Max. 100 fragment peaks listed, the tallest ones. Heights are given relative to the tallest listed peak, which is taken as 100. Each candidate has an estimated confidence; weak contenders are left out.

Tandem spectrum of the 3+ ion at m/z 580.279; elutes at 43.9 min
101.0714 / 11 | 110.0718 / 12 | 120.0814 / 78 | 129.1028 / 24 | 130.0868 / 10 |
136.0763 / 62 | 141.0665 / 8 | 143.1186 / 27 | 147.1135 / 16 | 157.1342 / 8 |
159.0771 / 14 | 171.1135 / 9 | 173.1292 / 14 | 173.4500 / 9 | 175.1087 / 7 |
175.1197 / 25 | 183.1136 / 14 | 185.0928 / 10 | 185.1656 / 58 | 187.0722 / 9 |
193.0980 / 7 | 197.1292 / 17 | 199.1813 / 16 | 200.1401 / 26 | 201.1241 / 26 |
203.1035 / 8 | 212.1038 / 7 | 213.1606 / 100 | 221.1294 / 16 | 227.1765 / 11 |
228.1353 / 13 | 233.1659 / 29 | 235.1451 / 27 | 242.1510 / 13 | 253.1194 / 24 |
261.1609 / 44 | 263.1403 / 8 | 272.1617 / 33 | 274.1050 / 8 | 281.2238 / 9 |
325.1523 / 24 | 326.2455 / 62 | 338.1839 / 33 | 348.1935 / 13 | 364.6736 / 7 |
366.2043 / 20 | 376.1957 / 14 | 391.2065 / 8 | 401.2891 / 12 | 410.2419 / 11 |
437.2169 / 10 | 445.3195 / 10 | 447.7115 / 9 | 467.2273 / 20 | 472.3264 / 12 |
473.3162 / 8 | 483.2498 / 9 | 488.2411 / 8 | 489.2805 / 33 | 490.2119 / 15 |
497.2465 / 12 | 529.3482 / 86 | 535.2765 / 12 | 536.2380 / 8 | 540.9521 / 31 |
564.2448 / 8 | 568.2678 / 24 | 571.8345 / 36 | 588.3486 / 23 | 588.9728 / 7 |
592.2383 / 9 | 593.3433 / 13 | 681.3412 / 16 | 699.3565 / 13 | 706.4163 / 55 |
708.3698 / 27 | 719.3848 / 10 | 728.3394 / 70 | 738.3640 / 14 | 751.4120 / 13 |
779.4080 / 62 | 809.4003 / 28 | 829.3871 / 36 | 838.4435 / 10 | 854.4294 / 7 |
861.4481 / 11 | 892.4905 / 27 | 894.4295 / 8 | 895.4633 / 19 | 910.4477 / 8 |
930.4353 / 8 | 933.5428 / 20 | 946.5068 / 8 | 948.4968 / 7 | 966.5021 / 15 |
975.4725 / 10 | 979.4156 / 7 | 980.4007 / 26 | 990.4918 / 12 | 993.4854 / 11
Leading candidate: GELHMIGATTFNEYR
Conf.: 0.99
Not ruled out: none
Elemental formula: C76H115N21O24S | Theoretical neutral mass: 1737.8145 Da | Bond coverage: 10 of 14 | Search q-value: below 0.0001 | Neutral mass: 1737.815 Da | Order not fixed by the main ion series: G1-E2, L3-H4, M5-I6, F11-N12
Marked peaks:
  175.1197 y1
  338.1839 y2
  467.2273 y3
  728.3394 y5
  364.6736 y5^2
  829.3871 y6
  930.4353 y7
  187.0722 b2
  437.2169 b4
  681.3412 b6
  738.3640 b7
  809.4003 b8
  910.4477 b9
  564.2448 y4-NH3
  993.4854 b10-H2O
  497.2465 b10-H2O^2
  159.0771 a2
  272.1617 a3
  242.1510 internal-IGA
  110.0718 immonium H
  120.0814 immonium F
  136.0763 immonium Y

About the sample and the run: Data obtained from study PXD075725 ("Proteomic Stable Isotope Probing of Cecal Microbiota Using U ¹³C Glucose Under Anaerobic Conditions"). Experimental condition: organism: mouse cecal microbiota; treatment: 100% U-13C glucose labelling; medium: deoxygenated M9 medium with 0.3 g/L sodium thioglycolate; setting: anaerobic incubation. The digesting enzyme was trypsin. Instrument: Orbitrap Fusion Lumos (fragmentation by HCD).